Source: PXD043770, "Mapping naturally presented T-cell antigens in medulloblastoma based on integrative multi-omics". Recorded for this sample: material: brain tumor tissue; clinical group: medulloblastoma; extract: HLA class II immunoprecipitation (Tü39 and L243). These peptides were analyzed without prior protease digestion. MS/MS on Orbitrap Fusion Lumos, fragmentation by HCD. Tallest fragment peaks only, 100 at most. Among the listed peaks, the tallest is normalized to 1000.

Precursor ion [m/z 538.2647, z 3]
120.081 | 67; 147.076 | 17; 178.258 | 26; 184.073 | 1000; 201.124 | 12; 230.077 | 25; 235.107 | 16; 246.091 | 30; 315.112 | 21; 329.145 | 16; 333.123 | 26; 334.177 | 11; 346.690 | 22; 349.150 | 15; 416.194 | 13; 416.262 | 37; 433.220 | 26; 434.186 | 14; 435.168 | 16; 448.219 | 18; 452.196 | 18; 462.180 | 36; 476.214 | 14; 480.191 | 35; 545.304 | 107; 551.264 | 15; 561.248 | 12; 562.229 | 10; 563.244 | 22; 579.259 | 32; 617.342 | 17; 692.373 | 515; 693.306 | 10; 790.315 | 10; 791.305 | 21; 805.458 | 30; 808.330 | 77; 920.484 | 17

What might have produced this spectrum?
{"MNSFVNDIFERIAG": "secure, 99%"}

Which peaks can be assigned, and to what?
m/z 147.076: y2
m/z 416.262: y4
m/z 545.304: y5
m/z 692.373: y6
m/z 346.690: y6²⁺
m/z 805.458: y7
m/z 920.484: y8
m/z 246.091: b2
m/z 333.123: b3
m/z 480.191: b4
m/z 579.259: b5
m/z 693.306: b6
m/z 808.330: b7
m/z 315.112: b3-H2O
m/z 462.180: b4-H2O
m/z 561.248: b5-H2O
m/z 562.229: b5-NH3
m/z 790.315: b7-H2O
m/z 791.305: b7-NH3
m/z 452.196: a4
m/z 551.264: a5
m/z 230.077: internal ND
m/z 235.107: internal SF
m/z 329.145: internal VND
m/z 334.177: internal SFV
m/z 349.150: internal NSF
m/z 433.220: internal FER
m/z 448.219: internal NSFV
m/z 476.214: internal FVND
m/z 120.081: immonium F

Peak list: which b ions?
b2, b3, b4, b5, b6 and b7.

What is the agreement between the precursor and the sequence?
The expected m/z is 538.2645, making the error +0.5 ppm.

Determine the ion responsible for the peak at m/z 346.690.
m/z 346.690 is due to y6²⁺, that is, the last 6 residues (FERIAG), charge 2+.